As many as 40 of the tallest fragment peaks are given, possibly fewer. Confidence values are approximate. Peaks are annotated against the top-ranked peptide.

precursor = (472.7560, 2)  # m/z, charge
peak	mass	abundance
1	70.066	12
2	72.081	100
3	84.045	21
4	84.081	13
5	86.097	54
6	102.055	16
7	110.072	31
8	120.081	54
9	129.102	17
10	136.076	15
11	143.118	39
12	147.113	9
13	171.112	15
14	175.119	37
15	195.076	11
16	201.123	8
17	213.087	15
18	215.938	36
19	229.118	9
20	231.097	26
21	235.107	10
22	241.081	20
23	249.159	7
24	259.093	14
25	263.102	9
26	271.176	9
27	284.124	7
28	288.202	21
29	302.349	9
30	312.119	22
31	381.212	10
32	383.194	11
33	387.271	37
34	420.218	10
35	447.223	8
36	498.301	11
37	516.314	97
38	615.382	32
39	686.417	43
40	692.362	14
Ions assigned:
- imm V, 72.081
- y_4, 516.314
- imm L/I, 86.097
- y_6, 686.417
- internal AV-CO, 143.118
- y_3, 387.271
- y_1, 175.119
- y_5, 615.382
- a_2, 231.097
- b_3-H2O, 312.119
- y_2, 288.202
- imm E-H2O, 84.045
- b_2-H2O, 241.081
- a_1, 102.055
- internal AV, 171.112
- b_2, 259.093
- y_4-H2O, 498.301
- y_2-NH3, 271.176
- internal VE, 229.118
- internal VE-CO, 201.123
Peptide call: EEAVEVLR
Certainty: 99%
Modifications: none
Chemical formula: C40H69N11O15
Precursor error: -0.0 ppm
Cleavages seen: 6 of 7
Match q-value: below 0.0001
Measured neutral mass: 943.497 Da

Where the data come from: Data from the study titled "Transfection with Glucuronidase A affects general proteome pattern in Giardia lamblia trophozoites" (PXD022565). Biological source: Giardia duodenalis assemblage B. The sample: strain: WBC6; material: trophozoites; genotype: wild type (untransfected); medium: modified TYI-S-33. Enzymatic digestion was performed using trypsin. Spectra were acquired by HCD fragmentation; the instrument was Q Exactive HF.